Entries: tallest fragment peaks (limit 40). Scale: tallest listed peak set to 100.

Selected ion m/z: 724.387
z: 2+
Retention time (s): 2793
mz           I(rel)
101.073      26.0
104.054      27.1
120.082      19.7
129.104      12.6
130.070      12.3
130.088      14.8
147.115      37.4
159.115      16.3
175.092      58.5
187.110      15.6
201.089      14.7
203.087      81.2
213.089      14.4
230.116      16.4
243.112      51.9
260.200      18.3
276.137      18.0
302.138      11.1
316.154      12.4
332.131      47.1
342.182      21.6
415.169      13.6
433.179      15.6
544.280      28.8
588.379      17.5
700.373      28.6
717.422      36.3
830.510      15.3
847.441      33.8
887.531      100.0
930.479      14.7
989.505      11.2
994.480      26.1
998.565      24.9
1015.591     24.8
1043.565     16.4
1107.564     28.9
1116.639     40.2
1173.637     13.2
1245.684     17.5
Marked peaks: y1 = 147.115, y2 = 260.200, y5 = 588.379, y6 = 717.422, y7 = 830.510, y8 = 887.531, y9 = 1015.591, y10 = 1116.639, y11 = 1245.684, b2 = 203.087, b3 = 332.131, b4 = 433.179, y1-H2O = 129.104, y1-NH3 = 130.088, y9-NH3 = 998.565, b4-H2O = 415.169, a2 = 175.092, int. AE = 201.089, int. TQ = 230.116, int. AET = 302.138, imm(Q) = 101.073, imm(M) = 104.054
ID: MAETQGLENTLIK
Match probability: 0.99
Other candidates: nothing close
Cleavages seen: 9 of 12; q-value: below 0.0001; Precursor neutral mass: 1446.759 Da; Order not shown by the fragments: M1-A2, N9-L11
Likely co-fragmented peptide: GGQVLM[+15.9949]FGVGGPDAK (2+), giving b3 = 243.112, b4 = 342.182, y6 = 544.280, y8 = 700.373, y9 = 847.441, y10 = 994.480, y11 = 1107.564

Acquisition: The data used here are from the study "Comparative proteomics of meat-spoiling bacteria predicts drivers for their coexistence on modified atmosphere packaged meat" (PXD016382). Recorded for this sample: material: bacterial cells; medium: meat simulation medium; time: exponential growth phase. Digested with trypsin. Acquisition details: instrument Q Exactive HF-X, fragmentation HCD.